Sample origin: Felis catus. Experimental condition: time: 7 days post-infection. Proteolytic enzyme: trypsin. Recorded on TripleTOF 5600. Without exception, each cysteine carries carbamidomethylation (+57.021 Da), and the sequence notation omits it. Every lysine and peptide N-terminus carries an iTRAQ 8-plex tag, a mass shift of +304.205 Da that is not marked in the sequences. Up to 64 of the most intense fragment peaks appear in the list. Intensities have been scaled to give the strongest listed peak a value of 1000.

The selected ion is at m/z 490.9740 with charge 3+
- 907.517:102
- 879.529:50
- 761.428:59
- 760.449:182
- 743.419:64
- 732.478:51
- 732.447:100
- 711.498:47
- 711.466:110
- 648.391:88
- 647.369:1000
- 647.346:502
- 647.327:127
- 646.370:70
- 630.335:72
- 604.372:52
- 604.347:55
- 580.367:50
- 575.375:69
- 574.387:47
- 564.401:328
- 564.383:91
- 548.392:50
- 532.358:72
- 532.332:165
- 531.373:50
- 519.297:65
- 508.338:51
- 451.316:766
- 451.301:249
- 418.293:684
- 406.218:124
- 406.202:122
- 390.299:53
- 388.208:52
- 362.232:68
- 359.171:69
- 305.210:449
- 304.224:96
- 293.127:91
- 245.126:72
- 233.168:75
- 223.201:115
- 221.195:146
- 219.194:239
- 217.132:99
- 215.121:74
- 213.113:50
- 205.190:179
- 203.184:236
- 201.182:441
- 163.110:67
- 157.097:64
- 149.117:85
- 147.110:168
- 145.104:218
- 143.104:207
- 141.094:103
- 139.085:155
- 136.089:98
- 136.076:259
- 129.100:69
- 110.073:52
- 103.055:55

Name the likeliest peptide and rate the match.
LNDLFLK (confidence 0.99)

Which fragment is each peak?
mz,ion
305.210,tag ion
390.299,a_1
418.293,b_1
451.316,y_1
532.332,b_2
564.401,y_2
630.335,b_3-NH3
647.369,b_3
711.466,y_3
743.419,b_4-NH3
760.449,b_4
907.517,b_5

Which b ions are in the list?
b1, b2, b3, b4 and b5.

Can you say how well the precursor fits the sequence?
Theoretical m/z 490.9762; mass error -4.4 ppm.